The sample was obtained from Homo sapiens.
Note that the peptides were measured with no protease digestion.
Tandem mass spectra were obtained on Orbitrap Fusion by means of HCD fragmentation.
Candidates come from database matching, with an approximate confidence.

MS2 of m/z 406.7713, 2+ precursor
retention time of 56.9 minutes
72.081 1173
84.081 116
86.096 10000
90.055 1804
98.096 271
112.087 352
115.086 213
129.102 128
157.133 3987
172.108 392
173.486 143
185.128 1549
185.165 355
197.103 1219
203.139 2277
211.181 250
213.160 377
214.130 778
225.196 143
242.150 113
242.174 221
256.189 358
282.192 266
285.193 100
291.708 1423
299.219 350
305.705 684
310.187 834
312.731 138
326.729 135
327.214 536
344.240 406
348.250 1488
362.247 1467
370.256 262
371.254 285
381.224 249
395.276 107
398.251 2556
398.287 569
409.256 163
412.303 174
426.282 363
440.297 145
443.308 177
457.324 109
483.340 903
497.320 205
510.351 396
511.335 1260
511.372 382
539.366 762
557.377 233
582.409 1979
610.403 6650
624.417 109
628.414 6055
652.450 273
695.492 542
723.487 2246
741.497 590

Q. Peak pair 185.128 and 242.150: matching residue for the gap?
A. They sit 57.022 apart, and that matches glycine (G) (residue mass 57.021).

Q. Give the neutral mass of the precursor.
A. The neutral mass is 811.528 Da, from (m/z − 1.00728) × 2.

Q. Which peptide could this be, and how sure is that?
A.
1) ALGRIVLA (98%)

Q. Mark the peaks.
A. 86.096 (Imm-L/I), 610.403 (b6), 628.414 (y6), 157.133 (a2), 398.251 (b4), 203.139 (y2), 723.487 (b7), 582.409 (a6), 90.055 (y1), 185.128 (b2), 362.247 (b7++), 511.335 (b5), 72.081 (Imm-V), 483.340 (a5), 214.130 (int GR), 305.705 (b6++), 741.497 (y7), 695.492 (a7), 327.214 (int LGR), 213.160 (int IV), 426.282 (int GRIV), 185.165 (int IV-CO), 112.087 (Imm-R-NH3), 371.254 (y7++), 370.256 (a4), 381.224 (b4-NH3), 440.297 (int LGRI), 242.150 (b3)

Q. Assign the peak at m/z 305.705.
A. That's b6++ at m/z 305.705, in other words the first 6 residues (ALGRIV), charge 2+.

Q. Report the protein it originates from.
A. ATP-binding cassette sub-family D member 3 (ABCD3, P28288), residues 370 to 377.